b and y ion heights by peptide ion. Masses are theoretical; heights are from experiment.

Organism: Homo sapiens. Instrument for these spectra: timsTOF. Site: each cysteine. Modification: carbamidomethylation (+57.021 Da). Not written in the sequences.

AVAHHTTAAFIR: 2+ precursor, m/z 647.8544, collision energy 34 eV
379.209 [34] [b4]
435.271 [16] [y3]
506.309 [7] [y4]
516.268 [31] [b5]
577.346 [27] [y5]
617.315 [14] [b6]
678.393 [33] [y6]
718.363 [19] [b7]
779.441 [100] [y7]
789.400 [25] [b8]
860.437 [11] [b9]
916.500 [41] [y8]
1007.506 [20] [b10]
1053.559 [15] [y9]
1120.590 [13] [b11]
1124.596 [12] [y10]

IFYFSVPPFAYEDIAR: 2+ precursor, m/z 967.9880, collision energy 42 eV
424.223 [29] [b3]
571.292 [100] [b4]
658.324 [59] [b5]
757.392 [38] [b6]
766.373 [72] [y6]
951.497 [82] [b8]
1081.531 [57] [y9]
1098.566 [41] [b9]
1178.584 [35] [y10]
1277.652 [61] [y11]
1364.684 [33] [y12]
1511.753 [26] [y13]
1674.816 [26] [y14]

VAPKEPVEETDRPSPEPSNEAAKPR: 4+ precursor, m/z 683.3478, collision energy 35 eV
271.674 [64] [y5²⁺]
336.195 [58] [y6²⁺]
393.217 [100] [y7²⁺]
400.267 [31] [y3]
471.304 [32] [y4]
485.259 [82] [y9²⁺]
525.303 [34] [b5]
542.341 [29] [y5]
598.307 [68] [y11²⁺]
641.823 [89] [y12²⁺]
671.383 [34] [y6]
768.389 [69] [b14²⁺]
768.400 [37] [y14²⁺]
785.426 [33] [y7]
850.467 [45] [b8]
872.458 [18] [y8]
881.436 [50] [b16²⁺]
969.511 [39] [y9]
1005.480 [55] [y18²⁺]
1055.014 [53] [y19²⁺]
1095.021 [20] [b20²⁺]
1103.540 [27] [y20²⁺]
1130.540 [30] [b21²⁺]
1168.062 [35] [y21²⁺]
1195.584 [22] [b11]
1195.607 [29] [y11]

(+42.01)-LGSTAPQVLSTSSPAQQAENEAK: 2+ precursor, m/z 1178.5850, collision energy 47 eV
401.203 [73] [b4]
461.235 [100] [y4]
472.240 [41] [b5]
590.278 [34] [y5]
697.352 [54] [b7]
789.374 [36] [y7]
796.420 [68] [b8]
909.504 [75] [b9]
996.536 [60] [b10]
1085.522 [49] [y10]
1097.584 [43] [b11]
1259.586 [38] [y12]
1271.648 [33] [b13]
1360.634 [57] [y13]
1447.666 [43] [y14]
1560.750 [27] [y15]
1567.796 [20] [b16]

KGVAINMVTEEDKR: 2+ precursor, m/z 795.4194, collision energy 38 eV
285.192 [27] [b3]
303.214 [83] [y2]
356.229 [59] [b4]
469.313 [100] [b5]
547.283 [56] [y4]
583.356 [65] [b6]
676.326 [30] [y5]
714.397 [80] [b7]
777.374 [77] [y6]
813.465 [30] [b8]
876.442 [54] [y7]
914.513 [24] [b9]
1007.483 [61] [y8]
1043.555 [38] [b10]
1121.526 [30] [y9]
1234.610 [33] [y10]
1287.625 [83] [b12]
1305.647 [28] [y11]
1461.737 [27] [y13]

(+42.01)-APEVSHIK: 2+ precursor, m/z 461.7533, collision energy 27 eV
340.150 [24] [b3]
439.219 [22] [b4]
484.288 [100] [y4]
583.356 [76] [y5]
712.399 [88] [y6]
776.394 [27] [b7]
809.452 [39] [y7]

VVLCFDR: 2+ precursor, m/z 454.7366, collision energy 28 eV
199.144 [13] [b2]
290.146 [3] [y2]
312.228 [15] [b3]
437.214 [9] [y3]
472.259 [12] [b4]
597.245 [92] [y4]
619.327 [15] [b5]
710.329 [100] [y5]
734.354 [8] [b6]
809.397 [5] [y6]